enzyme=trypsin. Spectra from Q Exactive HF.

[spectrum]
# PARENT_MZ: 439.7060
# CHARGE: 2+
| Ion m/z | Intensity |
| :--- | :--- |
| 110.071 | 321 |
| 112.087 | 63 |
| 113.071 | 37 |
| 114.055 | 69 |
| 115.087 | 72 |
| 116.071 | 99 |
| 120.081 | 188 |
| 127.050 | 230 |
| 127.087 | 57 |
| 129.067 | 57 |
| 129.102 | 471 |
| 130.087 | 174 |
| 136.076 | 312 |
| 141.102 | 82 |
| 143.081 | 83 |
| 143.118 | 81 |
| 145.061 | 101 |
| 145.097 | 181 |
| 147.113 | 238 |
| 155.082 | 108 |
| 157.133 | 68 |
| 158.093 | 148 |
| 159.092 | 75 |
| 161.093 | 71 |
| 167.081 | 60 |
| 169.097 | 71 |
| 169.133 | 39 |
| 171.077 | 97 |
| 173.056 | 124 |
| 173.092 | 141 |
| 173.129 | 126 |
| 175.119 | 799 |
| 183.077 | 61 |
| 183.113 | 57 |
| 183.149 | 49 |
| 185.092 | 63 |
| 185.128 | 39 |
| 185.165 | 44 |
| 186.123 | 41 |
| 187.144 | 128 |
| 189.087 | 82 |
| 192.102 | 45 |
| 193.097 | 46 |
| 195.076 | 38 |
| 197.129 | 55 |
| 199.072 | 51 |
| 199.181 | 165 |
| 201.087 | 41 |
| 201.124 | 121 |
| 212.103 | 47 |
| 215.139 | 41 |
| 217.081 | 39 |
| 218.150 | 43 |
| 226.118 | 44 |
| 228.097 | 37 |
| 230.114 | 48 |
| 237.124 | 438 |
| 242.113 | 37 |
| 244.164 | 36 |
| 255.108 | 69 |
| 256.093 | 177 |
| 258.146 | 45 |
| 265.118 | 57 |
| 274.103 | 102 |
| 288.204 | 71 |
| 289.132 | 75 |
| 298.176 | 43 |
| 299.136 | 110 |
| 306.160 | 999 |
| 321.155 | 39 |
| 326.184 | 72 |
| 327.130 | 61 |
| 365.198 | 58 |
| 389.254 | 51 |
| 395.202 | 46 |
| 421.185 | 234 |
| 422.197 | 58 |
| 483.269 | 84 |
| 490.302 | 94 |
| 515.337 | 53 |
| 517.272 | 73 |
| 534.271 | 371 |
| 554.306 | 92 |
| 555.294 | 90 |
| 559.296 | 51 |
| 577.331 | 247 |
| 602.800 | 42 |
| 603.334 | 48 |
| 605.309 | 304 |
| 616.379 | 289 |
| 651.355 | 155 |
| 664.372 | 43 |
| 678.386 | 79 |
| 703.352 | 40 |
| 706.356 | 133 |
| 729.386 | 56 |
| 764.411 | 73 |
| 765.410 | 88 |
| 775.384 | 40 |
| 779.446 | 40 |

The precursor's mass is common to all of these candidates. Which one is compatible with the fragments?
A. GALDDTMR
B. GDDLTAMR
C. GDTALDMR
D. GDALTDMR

Chosen: C (GDTALDMR).

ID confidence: 99%
Interpreted peaks: 112.09 Imm-R-NH3; 145.06 a2; 158.09 y1-NH3; 173.06 b2; 175.12 y1; 256.09 b3-H2O; 274.10 b3; 289.13 y2-NH3; 306.16 y2; 327.13 b4-H2O; 421.19 y3; 534.27 y4; 605.31 y5; 706.36 y6